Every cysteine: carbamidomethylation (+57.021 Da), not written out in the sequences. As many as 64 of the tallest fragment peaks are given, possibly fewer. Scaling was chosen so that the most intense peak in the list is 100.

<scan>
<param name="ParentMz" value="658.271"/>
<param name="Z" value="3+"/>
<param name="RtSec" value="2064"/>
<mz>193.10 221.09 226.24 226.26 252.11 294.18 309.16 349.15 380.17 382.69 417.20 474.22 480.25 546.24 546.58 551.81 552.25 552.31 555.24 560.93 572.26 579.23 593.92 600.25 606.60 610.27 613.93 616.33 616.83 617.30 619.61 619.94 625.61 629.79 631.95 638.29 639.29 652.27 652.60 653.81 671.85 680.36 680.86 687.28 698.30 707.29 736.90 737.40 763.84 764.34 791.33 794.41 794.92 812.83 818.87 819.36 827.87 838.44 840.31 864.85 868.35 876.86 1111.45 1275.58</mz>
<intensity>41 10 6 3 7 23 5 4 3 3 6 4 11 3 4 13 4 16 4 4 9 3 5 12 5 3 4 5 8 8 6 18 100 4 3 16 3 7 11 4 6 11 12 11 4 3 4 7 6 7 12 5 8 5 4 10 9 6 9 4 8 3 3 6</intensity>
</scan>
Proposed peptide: GYQNHPSGSNS[Phospho]FHGEFK (prob. 95%)
PTMs: phosphorylation on S11; Molecular formula: C83H114N25O30P; Theoretical neutral mass: 1971.7901 Da; Share of listed intensity explained: 65%; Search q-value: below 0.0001; Measured neutral mass: 1971.791 Da
Matched peaks: a2 193.10, b2 221.09, int(NH) 252.11, y2 294.18, y5^2 309.16, b3 349.15, int(QNH) 380.17, y6^2 382.69, y7-H3PO4^2 417.20, y8-H3PO4^2 474.22, y4 480.25, y10-H3PO4^2 546.24, a5 572.26, b5 600.25, y5 617.30, p-H3PO4^3 625.61, y12-H3PO4^2 638.29, p-H2O^3 652.27, p-NH3^3 652.60, y12^2 687.28, b13-H3PO4^2 698.30, y14-H3PO4^2 763.84, y14-H3PO4^2 M+1 764.34, b15-H3PO4^2 791.33, y14^2 812.83, y15-H3PO4^2 827.87, b15^2 840.31, b16-H3PO4^2 864.85, y15-NH3^2 868.35, y15^2 876.86, b11-H3PO4 1111.45, y12-H3PO4 1275.58

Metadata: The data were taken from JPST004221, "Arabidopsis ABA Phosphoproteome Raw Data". In terms of species, the sample is from Arabidopsis thaliana. Sample details: strain: Col-0; genotype: wild type; material: root; treatment: abscisic acid (ABA); dose: 50 µM; time: 0 min; extract: phosphopeptide enrichment (HAMMOC). Digestion enzyme: trypsin. Fragmentation was carried out by HCD, with Q Exactive as the instrument.